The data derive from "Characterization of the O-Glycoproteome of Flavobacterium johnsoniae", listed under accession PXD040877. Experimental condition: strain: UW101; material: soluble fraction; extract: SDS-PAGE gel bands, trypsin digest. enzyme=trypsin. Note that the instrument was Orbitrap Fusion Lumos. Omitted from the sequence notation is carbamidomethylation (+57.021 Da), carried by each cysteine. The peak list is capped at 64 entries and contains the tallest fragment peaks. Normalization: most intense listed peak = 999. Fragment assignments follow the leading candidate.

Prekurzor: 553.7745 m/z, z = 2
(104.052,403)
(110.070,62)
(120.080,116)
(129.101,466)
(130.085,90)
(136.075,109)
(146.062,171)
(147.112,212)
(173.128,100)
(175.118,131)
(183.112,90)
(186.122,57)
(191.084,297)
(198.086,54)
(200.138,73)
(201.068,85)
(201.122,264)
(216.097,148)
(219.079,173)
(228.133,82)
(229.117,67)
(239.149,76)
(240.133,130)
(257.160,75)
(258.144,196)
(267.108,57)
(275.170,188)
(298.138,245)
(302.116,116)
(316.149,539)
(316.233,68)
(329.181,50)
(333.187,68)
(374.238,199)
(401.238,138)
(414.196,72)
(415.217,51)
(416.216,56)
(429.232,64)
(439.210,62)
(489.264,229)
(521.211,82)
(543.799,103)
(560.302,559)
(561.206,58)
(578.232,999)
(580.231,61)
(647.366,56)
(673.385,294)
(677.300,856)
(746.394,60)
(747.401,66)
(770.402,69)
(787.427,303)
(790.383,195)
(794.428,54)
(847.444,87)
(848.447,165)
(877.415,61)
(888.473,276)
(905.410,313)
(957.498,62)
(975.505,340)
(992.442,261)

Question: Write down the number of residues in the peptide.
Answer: Length: 10 residues.

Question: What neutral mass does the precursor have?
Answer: The value is 1105.534 Da, the product of (m/z − 1.00728) and 2.

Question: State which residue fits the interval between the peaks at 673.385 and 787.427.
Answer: The match is asparagine (N): gap 114.042, residue mass 114.043.

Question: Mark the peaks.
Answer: {"y1 +K": 147.11, "y2 +Q": 275.17, "y3 +V": 374.24, "y4 +D": 489.26, "y5 +A": 560.30, "y6 +L": 673.39, "y7 +N": 787.43, "y8 +T": 888.47, "y9 +S": 975.51, "b2 +MS": 219.08, "y1-H2O": 129.10, "y1-NH3": 130.09, "y2-H2O": 257.16, "y2-NH3": 258.14, "y7-NH3": 770.40, "y9-H2O": 957.50, "b2-H2O": 201.07, "b3-H2O": 302.12, "a2": 191.08, "int TNL": 329.18, "int NLAD": 414.20, "imm(M)": 104.05}

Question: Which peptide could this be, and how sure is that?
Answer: MSTNLADVQK [99%]

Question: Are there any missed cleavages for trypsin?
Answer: No site was missed.

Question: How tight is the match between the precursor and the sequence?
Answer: theoretical_mz=553.7792; error=-8.4 ppm.